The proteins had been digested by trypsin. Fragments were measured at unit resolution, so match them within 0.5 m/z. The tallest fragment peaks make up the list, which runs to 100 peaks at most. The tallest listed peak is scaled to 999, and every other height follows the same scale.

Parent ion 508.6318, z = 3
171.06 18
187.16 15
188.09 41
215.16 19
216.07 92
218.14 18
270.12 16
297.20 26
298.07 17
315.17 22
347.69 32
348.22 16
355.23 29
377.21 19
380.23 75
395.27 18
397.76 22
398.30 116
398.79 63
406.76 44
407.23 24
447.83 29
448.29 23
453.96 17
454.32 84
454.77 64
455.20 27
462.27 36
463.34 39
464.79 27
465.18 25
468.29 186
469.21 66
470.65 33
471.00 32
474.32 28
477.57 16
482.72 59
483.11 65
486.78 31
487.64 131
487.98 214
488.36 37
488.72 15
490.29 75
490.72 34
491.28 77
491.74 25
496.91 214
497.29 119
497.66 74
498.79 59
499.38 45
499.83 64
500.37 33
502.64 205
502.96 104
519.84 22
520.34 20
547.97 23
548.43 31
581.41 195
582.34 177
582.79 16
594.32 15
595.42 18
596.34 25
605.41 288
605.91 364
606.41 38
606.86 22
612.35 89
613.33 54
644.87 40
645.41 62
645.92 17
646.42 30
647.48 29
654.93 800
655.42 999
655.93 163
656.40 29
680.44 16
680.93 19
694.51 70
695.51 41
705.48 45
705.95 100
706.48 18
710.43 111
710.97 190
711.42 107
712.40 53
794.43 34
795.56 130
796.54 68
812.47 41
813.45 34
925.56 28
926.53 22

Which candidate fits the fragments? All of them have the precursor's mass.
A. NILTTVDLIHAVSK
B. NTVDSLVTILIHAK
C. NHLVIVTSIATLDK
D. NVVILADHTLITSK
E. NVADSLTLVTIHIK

NTVDSLVTILIHAK, option B. Matches among the b and y ions: 4 for A, 15 for B, 3 for C, 7 for D and 4 for E.

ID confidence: 99%
Matched peaks:
- 188.09: a2
- 216.07: b2
- 315.17: b3
- 355.23: y3
- 398.30: y7++
- 468.29: y4
- 469.21: y4 M+1
- 502.64: precursor-H2O+++
- 581.41: y5
- 605.41: y11++
- 612.35: b6-H2O
- 654.93: y12++
- 694.51: y6
- 695.51: y6 M+1
- 795.56: y7
- 796.54: y7 M+1